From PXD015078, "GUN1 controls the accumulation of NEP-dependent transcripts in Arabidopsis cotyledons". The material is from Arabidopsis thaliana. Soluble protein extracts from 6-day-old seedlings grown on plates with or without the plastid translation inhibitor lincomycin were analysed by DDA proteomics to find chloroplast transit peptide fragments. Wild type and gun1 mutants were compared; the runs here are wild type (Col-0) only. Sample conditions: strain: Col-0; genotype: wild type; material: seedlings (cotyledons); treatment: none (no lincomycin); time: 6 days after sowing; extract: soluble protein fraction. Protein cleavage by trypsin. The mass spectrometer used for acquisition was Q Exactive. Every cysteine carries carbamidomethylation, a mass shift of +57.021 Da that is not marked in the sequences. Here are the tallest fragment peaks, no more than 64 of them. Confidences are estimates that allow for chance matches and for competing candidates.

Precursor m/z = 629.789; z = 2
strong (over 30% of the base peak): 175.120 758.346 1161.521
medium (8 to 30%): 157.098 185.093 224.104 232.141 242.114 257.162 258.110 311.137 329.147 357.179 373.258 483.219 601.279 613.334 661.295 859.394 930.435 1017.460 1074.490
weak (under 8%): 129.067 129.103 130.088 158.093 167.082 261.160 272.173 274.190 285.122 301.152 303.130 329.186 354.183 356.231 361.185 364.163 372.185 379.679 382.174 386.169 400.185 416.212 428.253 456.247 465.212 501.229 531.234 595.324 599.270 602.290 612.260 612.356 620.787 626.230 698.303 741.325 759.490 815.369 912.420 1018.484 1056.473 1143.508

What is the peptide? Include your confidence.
{"PSGSATPGNEEGR": 0.99}

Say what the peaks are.
a2 157.10
y1-NH3 158.09
b2-H2O 167.08
y1 175.12
b2 185.09
b3-H2O 224.10
y2 232.14
b3 242.11
a4 301.15
int(SGSA) 303.13
b4-H2O 311.14
b4 329.15
int(SATP) 357.18
y3 361.19
y7^2+ 379.68
b5-H2O 382.17
b5 400.19
b6-H2O 483.22
b6 501.23
precursor-H2O^2+ 620.79
y6 661.30
y7-NH3 741.33
y7 758.35
y8 859.39
y9-H2O 912.42
y9 930.44
y10 1017.46
y11-H2O 1056.47
y11 1074.49
y12-H2O 1143.51
y12 1161.52

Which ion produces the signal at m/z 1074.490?
That's y11 at m/z 1074.490, in other words the last 11 residues (GSATPGNEEGR), charge 1+.

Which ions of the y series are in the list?
y1, y2, y3, y6, y7, y8, y9, y10, y11 and y12.

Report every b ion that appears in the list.
b2, b3, b4, b5 and b6.